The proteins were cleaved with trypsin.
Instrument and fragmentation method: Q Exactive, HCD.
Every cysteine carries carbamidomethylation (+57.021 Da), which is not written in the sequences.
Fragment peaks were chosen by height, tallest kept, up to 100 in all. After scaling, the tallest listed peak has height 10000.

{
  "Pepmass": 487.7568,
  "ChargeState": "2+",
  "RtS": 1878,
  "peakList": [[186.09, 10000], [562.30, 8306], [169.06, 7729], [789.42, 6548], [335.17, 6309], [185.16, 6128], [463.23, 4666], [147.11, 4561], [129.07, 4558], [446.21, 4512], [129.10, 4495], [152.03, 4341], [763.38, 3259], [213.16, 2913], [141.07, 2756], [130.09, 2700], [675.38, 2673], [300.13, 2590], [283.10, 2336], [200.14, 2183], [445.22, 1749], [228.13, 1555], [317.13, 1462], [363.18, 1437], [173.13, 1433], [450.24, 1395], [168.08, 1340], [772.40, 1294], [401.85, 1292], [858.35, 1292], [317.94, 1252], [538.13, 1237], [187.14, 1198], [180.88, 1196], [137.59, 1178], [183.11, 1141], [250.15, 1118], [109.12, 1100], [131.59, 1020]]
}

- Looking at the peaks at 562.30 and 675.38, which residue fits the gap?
  They sit 113.08 apart, and that matches leucine or isoleucine (L/I) (residue mass 113.08).

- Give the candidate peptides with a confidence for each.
  GQNLVQGMK, 99%

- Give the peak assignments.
  129.10 [y1-H2O], 130.09 [y1-NH3], 147.11 [y1], 168.08 [b2-H2O], 169.06 [b2-NH3], 185.16 [int LV-CO], 186.09 [b2], 200.14 [int NL-CO], 213.16 [int LV], 228.13 [int NL], 283.10 [b3-NH3], 300.13 [b3], 317.13 [int QGM], 335.17 [y3], 445.22 [y4-H2O], 446.21 [y4-NH3], 463.23 [y4], 562.30 [y5], 675.38 [y6], 772.40 [y7-NH3], 789.42 [y7]

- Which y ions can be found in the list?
  y1, y3, y4, y5, y6 and y7.

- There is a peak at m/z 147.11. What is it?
  m/z 147.11 is labelled y1, which refers to the last residue (K), charge 1+.

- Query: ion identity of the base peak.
  The ion observed at m/z 186.09 is b2. It represents the first 2 residues (GQ), charge 1+.

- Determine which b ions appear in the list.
  b2 and b3.